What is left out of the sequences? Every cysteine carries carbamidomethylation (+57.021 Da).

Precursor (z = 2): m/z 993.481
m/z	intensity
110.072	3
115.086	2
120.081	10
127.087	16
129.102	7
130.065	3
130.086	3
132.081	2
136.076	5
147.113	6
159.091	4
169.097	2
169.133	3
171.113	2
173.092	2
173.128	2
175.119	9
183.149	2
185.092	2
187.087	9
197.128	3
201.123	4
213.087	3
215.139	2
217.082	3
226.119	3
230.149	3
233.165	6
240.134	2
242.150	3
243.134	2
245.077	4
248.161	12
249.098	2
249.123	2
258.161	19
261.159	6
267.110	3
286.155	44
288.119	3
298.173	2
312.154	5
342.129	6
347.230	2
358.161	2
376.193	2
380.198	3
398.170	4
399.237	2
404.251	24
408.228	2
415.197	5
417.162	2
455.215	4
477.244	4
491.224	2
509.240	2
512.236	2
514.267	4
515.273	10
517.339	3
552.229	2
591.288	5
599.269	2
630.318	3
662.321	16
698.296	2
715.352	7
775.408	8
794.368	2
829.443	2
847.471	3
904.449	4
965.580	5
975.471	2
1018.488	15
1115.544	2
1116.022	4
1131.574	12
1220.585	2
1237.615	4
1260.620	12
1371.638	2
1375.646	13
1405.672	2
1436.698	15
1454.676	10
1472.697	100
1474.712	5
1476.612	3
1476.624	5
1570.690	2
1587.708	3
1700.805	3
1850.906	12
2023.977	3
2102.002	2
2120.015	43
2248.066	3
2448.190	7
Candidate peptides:
1) VWLDPN[+0.9840]EINEIANTNSR (prob. 0.99)
Chemical formula: C85H132N24O31; Bonds covered: 14 of 16
Peak identities: 159.091 (immonium W), 175.119 (y1), 185.092 (internal DP-CO), 213.087 (internal DP), 215.139 (internal EI-CO), 217.082 (internal N[+0.9840]E-CO), 243.134 (internal EI), 245.077 (internal N[+0.9840]E), 258.161 (a2), 286.155 (b2), 342.129 (internal PN[+0.9840]E), 358.161 (internal N[+0.9840]EI), 376.193 (y3), 399.237 (b3), 415.197 (internal WLD), 455.215 (internal PN[+0.9840]EI), 477.244 (y4), 514.267 (b4), 591.288 (y5), 662.321 (y6), 698.296 (internal PN[+0.9840]EINE), 775.408 (y7), 794.368 (y14++), 904.449 (y8), 1018.488 (y9), 1131.574 (y10), 1260.620 (y11), 1375.646 (y12), 1454.676 (y13-H2O), 1472.697 (y13), 1570.690 (y14-NH3), 1587.708 (y14), 1700.805 (y15)

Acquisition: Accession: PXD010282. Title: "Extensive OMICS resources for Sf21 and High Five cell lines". The study covers Spodoptera frugiperda and Trichoplusia ni. Experimental condition: strain: Sf21; material: cells; extract: tryptic peptides, high pH reversed-phase prefractionated; method: MaxQuant Andromeda peak list, HCD FTMS. Digestion was done with trypsin. Multiply charged fragments may be listed at their singly charged m/z, since the data were charge-deconvoluted.